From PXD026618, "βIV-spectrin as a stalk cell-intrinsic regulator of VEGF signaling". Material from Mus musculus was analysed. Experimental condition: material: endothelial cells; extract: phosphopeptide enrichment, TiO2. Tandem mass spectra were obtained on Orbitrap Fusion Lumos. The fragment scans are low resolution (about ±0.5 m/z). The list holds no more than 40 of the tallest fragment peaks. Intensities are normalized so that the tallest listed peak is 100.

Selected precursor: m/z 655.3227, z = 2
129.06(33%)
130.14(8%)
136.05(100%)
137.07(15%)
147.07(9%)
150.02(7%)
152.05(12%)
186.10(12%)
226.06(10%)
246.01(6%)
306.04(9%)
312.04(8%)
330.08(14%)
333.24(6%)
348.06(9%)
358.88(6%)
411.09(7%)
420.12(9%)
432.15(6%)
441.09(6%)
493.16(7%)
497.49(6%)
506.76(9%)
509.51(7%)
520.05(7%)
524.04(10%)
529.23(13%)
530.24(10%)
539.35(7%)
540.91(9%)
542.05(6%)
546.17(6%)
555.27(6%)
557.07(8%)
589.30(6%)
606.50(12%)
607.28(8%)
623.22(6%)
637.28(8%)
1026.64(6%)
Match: GKS[+79.9663]GEIEPVSVK
Reliability: 99%
Mods: phosphorylation on S3; Chemical formula: C53H93N14O22P; Precursor error: -1.4 ppm; Matched intensity: 31%; Bonds covered: 8 of 11; Taxon: Mus musculus; Neutral mass: 1308.631 Da; Order not shown by the fragments: G1-K2, S3-E5
Annotation:
129.06(33%) <y1-H2O>
130.14(8%) <n/a>
136.05(100%) <n/a>
137.07(15%) <n/a>
147.07(9%) <y1>
150.02(7%) <n/a>
152.05(12%) <n/a>
186.10(12%) <b2>
226.06(10%) <n/a>
246.01(6%) <y2>
306.04(9%) <n/a>
312.04(8%) <b4-H3PO4>
330.08(14%) <y6++>
333.24(6%) <y3>
348.06(9%) <n/a>
358.88(6%) <n/a>
411.09(7%) <n/a>
420.12(9%) <n/a>
432.15(6%) <y4>
441.09(6%) <b5-H3PO4>
493.16(7%) <n/a>
497.49(6%) <n/a>
506.76(9%) <n/a>
509.51(7%) <n/a>
520.05(7%) <n/a>
524.04(10%) <n/a>
529.23(13%) <y5>
530.24(10%) <n/a>
539.35(7%) <b5>
540.91(9%) <n/a>
542.05(6%) <n/a>
546.17(6%) <n/a>
555.27(6%) <n/a>
557.07(8%) <n/a>
589.30(6%) <n/a>
606.50(12%) <parent-H3PO4++>
607.28(8%) <n/a>
623.22(6%) <n/a>
637.28(8%) <n/a>
1026.64(6%) <y10-H3PO4>